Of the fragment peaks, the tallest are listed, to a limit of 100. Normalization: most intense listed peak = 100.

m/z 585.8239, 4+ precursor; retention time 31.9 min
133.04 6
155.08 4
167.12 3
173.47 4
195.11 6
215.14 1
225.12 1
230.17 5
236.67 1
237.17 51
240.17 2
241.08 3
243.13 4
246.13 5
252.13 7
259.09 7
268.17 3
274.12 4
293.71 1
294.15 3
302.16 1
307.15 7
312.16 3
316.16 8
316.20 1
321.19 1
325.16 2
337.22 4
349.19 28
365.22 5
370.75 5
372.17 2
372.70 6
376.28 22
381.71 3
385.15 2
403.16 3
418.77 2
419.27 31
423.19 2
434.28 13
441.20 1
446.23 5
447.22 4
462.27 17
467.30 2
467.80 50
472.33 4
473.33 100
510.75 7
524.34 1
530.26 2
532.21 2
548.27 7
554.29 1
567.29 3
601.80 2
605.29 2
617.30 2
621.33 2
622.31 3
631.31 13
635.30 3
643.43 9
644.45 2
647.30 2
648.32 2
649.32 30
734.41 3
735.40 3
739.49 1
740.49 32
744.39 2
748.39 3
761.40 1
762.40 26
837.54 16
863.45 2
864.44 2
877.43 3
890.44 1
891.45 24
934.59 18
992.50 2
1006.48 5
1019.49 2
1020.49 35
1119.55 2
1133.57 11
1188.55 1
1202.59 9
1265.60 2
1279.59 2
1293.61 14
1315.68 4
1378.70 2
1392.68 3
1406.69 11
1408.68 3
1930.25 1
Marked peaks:
y(1): 376.28
y(2): 473.33
y(2)²⁺: 237.17
y(3)²⁺: 293.71
y(4): 643.43
y(5): 740.49
y(5)²⁺: 370.75
y(6): 837.54
y(6)²⁺: 419.27
y(7): 934.59
y(7)²⁺: 467.80
y(8)²⁺: 524.34
b(2): 447.22
b(3): 548.27
b(4): 649.32
b(5): 762.40
b(6): 891.45
b(7): 1020.49
b(8): 1133.57
b(9): 1293.61
b(10): 1406.69
b(3)-H2O: 530.26
b(4)-H2O: 631.31
b(5)-H2O: 744.39
a(4): 621.33
a(5): 734.41
a(6): 863.45
a(7): 992.50
a(9): 1265.60
a(10): 1378.70
int(PG): 155.08
int(PP-CO): 167.12
int(PP): 195.11
int(TL): 215.14
int(LE-H2O): 225.12
int(EE-H2O): 241.08
int(LE): 243.13
int(LC(+57.02)-CO): 246.13
int(PPG): 252.13
int(EE): 259.09
int(PGL): 268.17
int(LC(+57.02)): 274.12
int(PPPG): 349.19
int(PPGL): 365.22
int(LEE): 372.17
int(ELC(+57.02)-H2O): 385.15
int(ELC(+57.02)): 403.16
int(PPPGL): 462.27
int(EELC(+57.02)): 532.21
immonium C(cam): 133.04
intact tag: 230.17
Suggested sequence: (+229.16)-GC(+57.02)TTLEELC(+57.02)IPPPGLPK(+229.16)
Match confidence: 99%
Other contenders: -
Theoretical neutral mass: 2339.2635 Da
Error: +1.3 ppm
Cleavages seen: 15 of 16
Neutral mass: 2339.266 Da
Order not fixed by the main ion series: G1-C2

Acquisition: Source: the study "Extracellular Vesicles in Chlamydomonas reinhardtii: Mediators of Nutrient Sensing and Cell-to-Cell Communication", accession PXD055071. organism=Chlamydomonas reinhardtii. The study examines extracellular vesicles released by the green microalga Chlamydomonas reinhardtii at different growth stages and under nitrogen depletion. EV proteomes were compared across logarithmic growth, nitrogen depletion and plateau (stationary) stage cultures, each in triplicate. Cells grown in TAP or nitrogen-free TAP under continuous light at 25 °C; extracellular vesicles isolated from culture medium and proteins analysed by LC-MS/MS on an Orbitrap Fusion. The sample: material: extracellular vesicles from culture medium. Enzyme used for proteolysis: trypsin. Tandem mass spectra were obtained on Orbitrap Fusion by means of HCD fragmentation.